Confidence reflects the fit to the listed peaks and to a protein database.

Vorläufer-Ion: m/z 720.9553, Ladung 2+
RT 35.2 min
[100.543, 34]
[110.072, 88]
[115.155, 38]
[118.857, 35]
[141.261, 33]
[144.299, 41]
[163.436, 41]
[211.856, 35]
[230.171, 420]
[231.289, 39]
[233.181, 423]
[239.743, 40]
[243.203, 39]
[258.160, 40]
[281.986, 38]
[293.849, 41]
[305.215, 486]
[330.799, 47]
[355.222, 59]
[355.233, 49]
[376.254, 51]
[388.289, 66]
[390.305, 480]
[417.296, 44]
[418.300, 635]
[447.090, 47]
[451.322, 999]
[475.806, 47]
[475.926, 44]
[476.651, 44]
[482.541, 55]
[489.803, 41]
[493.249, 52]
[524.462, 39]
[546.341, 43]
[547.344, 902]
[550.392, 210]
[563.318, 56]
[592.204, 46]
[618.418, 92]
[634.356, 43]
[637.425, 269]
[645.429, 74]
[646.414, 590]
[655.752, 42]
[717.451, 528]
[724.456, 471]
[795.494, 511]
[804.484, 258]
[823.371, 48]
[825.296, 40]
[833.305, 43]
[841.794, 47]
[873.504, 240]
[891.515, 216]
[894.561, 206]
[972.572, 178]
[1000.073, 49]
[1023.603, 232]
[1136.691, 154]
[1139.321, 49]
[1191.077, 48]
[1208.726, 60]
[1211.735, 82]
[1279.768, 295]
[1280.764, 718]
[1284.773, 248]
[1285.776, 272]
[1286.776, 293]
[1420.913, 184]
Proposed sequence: (tmtpro)-IEVASSVK(tmtpro), almost certain
Mods: a TMTpro tag on the N-terminus and a TMTpro tag on K8
Formula: C52[13C]14H115N11[15N]4O19
Precursor neutral mass: 1439.896 Da
Order not fixed by the main ion series: none
Marked peaks:
305.215 whole tag
390.305 a(1)
418.300 b(1)
451.322 y(1)
547.344 b(2)
550.392 y(2)
618.418 a(3)
637.425 y(3)
646.414 b(3)
717.451 b(4)
724.456 y(4)
795.494 y(5)
804.484 b(5)
873.504 b(6)-H2O
891.515 b(6)
894.561 y(6)
972.572 b(7)-H2O
1023.603 y(7)

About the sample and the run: Organism of origin: Mus musculus. The sample: run type: fraction series; material: white adipose tissue; fraction: basic pH reverse phase fraction 34. Peptides were generated by digestion with trypsin. Measured on Q Exactive HF (HCD).